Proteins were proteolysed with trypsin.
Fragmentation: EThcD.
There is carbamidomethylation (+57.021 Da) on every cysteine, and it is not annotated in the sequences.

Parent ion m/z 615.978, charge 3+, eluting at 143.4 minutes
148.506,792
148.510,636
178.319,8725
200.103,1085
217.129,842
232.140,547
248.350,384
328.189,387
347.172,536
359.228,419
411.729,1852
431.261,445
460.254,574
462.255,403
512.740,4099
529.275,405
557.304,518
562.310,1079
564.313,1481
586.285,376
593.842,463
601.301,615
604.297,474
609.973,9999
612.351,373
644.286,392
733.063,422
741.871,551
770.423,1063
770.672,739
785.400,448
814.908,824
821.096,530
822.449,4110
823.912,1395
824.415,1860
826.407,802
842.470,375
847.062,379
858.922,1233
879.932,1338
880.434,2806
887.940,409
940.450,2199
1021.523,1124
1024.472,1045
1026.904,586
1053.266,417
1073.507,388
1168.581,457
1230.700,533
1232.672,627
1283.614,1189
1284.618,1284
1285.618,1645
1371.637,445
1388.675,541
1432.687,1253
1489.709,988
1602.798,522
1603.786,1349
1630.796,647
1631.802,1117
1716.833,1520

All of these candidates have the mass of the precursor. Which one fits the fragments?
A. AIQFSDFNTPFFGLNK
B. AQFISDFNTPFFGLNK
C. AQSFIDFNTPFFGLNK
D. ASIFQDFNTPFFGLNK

B.

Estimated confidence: 0.99
Explained peaks: 200.103 [b2]; 217.129 [c2]; 347.172 [b3]; 359.228 [z3+H]; 411.729 [y7++]; 431.261 [y4]; 460.254 [b4]; 462.255 [y8++]; 529.275 [b5-H2O]; 562.310 [z5]; 564.313 [c5]; 609.973 [prec-H2O+++]; 741.871 [y13-NH3++]; 814.908 [y14-H2O++]; 822.449 [y7]; 823.912 [y14++]; 824.415 [y14++ M+1]; 826.407 [c7]; 879.932 [z15++]; 880.434 [z15++ M+1]; 887.940 [y15++]; 940.450 [c8]; 1021.523 [z9]; 1024.472 [b9]; 1168.581 [z10]; 1283.614 [z11]; 1284.618 [z11+H]; 1285.618 [c11]; 1432.687 [c12]; 1489.709 [c13]; 1602.798 [c14]; 1630.796 [z14]; 1631.802 [z14+H]; 1716.833 [c15]